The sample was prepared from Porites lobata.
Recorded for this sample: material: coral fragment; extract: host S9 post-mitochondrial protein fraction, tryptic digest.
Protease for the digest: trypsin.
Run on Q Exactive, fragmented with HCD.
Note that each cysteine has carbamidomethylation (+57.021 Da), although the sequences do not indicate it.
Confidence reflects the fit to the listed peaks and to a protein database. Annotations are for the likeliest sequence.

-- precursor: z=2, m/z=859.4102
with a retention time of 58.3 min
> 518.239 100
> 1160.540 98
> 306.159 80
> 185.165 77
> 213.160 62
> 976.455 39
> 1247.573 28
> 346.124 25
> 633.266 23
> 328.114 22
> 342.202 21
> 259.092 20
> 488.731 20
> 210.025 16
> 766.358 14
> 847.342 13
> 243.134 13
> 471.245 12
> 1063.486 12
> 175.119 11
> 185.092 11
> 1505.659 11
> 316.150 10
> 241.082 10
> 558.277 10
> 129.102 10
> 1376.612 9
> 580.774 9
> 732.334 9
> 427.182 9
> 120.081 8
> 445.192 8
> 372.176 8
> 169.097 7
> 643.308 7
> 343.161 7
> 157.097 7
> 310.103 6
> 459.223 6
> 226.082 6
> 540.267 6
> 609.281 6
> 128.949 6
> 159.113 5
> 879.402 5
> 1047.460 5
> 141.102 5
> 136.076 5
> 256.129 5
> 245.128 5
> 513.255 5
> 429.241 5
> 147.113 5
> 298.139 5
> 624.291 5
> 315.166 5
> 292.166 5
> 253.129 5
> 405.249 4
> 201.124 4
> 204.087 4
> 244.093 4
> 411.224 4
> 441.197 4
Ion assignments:
518.239  y4
1160.540  y10
306.159  y2
185.165  a2
213.160  b2
976.455  y8
1247.573  y11
346.124  EES internal
633.266  y5
328.114  DPD internal
342.202  b3
259.092  EE internal
488.731  y8++
243.134  IE internal
471.245  b4
1063.486  y9
175.119  y1
185.092  SP internal
1505.659  y13
241.082  EE-H2O internal
558.277  b5
1376.612  y12
580.774  y10++
732.334  y6
427.182  VDPD internal
120.081  imm F
372.176  IEE internal
643.308  PSPFVD internal
157.097  SP-CO internal
459.223  PFVD internal
540.267  b5-H2O
879.402  y7
245.128  PF internal
624.291  y11++
Match: VIEESPSPFVDPDMR
Estimated confidence: almost certain
Molecular formula: C75H116N18O26S
Bonds covered: 12 of 14
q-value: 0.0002
Protein match: propionyl-CoA carboxylase (PLOB_00015632, A0ABN8R784)
Species: Porites lobata
Residues the ladder does not order: V1-I2, P12-D13